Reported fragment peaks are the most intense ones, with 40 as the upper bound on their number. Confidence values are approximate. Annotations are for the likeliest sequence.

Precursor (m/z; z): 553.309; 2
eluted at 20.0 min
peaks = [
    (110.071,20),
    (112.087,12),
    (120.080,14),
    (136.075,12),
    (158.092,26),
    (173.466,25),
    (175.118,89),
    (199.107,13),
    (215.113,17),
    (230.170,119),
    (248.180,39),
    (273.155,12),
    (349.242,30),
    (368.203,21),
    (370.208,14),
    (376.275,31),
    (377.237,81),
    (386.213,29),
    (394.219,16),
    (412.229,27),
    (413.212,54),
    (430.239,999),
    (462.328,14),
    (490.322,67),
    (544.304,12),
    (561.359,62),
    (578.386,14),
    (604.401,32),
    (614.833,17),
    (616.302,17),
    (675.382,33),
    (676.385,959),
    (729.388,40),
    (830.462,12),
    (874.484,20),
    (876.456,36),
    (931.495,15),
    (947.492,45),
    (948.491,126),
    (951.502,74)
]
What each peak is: y1 = 175.12, y4 = 430.24, y6 = 616.30, y7 = 729.39, b1 = 377.24, b2 = 490.32, b3 = 561.36, b4 = 676.39, b6 = 874.48, y1-17 = 158.09, y2-17 = 215.11, y4-18 = 412.23, y4-17 = 413.21, a1 = 349.24, a2 = 462.33, prec-18(2+) = 544.30, PT internal = 199.11, Imm-R-17 = 112.09, Imm-F = 120.08, whole tag = 230.17
Best match: (+229.16)-FLADPTGR
Reliability: probable
Theoretical neutral mass: 1104.6130 Da
Matched intensity: 81%
Bond coverage: 6 of 7
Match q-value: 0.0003
Protein match: Redoxin domain-containing protein (CTHT_0017520, G0S2K2)
Measured neutral mass: 1104.603 Da

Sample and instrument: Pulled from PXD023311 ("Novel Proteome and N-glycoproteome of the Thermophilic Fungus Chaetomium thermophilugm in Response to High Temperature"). The analysed material came from Thermochaetoides thermophila. Sample details: strain: CGMCC 3.17990; material: mycelium; medium: CCM medium; time: 3 days growth; temperature: 30, 50 and 55 °C mixed in one TMT set; fraction: 12. Peptides were produced with trypsin as the protease. How were the spectra acquired? On Q Exactive Plus, using HCD.